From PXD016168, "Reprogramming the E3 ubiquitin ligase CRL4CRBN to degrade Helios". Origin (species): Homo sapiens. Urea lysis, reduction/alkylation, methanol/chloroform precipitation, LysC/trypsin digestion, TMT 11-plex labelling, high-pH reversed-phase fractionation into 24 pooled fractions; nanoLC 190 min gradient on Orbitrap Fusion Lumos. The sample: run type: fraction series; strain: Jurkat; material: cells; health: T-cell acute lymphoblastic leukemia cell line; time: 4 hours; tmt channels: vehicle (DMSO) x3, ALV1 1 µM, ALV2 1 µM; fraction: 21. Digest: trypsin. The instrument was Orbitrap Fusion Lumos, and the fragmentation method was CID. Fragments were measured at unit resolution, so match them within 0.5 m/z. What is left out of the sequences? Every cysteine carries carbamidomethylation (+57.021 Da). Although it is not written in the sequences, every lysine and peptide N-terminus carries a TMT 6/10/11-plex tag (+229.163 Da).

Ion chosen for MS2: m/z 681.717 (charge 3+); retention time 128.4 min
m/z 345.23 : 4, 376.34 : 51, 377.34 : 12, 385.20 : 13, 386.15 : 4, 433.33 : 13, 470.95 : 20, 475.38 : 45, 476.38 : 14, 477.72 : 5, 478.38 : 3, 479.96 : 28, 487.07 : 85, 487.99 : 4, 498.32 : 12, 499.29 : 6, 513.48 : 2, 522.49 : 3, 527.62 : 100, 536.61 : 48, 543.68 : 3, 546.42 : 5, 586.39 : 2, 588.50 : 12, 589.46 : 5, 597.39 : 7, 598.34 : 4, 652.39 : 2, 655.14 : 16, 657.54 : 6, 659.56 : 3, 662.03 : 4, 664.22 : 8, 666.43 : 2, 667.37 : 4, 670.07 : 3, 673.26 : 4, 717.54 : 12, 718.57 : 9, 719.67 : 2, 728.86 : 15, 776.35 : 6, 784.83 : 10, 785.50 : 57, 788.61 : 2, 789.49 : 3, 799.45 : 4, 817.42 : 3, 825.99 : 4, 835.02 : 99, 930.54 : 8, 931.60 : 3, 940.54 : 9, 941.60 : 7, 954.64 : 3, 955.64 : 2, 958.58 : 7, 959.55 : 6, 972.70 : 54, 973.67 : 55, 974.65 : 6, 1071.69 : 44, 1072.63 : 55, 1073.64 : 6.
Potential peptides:
#1 DPGSVGDTIPSAELVK (confidence 99%)
Mods: only the fixed ones
Elemental formula: C84[13C]8H153N19[15N]2O30
Theoretical neutral mass: 2042.1301 Da
Matched intensity: 57%
Protein match: Proteasome activator complex subunit 4 (PSME4, Q14997)
Taxon: Homo sapiens
Measured neutral mass: 2042.129 Da
Peak annotations: b1+ = 345.23, y1+ = 376.34, y1+ 13C = 377.34, b8-H2O++ = 470.95, y2+ = 475.38, y2+ 13C = 476.38, b8++ = 479.96, y7++ = 487.07, b9-H2O++ = 527.62, b9++ = 536.61, b4+ = 586.39, y3+ = 588.50, y3+ 13C = 589.46, b12-H2O++ = 655.14, b12++ = 664.22, y4+ = 717.54, b14++ = 784.83, y5+ = 788.61, a8+ = 930.54, b8-H2O+ = 940.54, y7-H2O+ = 954.64, b8+ = 958.58, y7+ = 972.70, b9+ = 1071.69